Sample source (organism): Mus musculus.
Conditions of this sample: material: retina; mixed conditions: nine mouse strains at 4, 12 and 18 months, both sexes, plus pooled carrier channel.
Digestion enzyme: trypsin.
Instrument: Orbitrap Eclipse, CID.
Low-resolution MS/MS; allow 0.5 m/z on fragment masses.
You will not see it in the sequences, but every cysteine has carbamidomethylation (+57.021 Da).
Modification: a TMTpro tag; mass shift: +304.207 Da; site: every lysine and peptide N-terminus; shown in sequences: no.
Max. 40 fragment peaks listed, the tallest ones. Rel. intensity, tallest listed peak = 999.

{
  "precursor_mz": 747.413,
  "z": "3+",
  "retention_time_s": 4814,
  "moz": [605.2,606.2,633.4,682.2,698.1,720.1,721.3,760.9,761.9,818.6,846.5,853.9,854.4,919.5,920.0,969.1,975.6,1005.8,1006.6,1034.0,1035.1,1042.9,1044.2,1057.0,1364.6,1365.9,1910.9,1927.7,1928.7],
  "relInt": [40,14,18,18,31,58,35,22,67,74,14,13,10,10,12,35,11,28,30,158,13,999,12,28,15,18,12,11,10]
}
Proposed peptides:
#1 GQDDLKEQLAMVER - secure, 99%
Modifications: only the fixed ones
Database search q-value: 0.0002
Taxon: Mus musculus
Observed mass: 2239.217 Da
Peak assignments: {"b7²⁺": 698.1, "b4": 720.1, "b4+i": 721.3, "y10²⁺": 760.9, "b8²⁺": 761.9, "y7": 846.5, "b12²⁺": 969.1, "b13²⁺": 1034.0}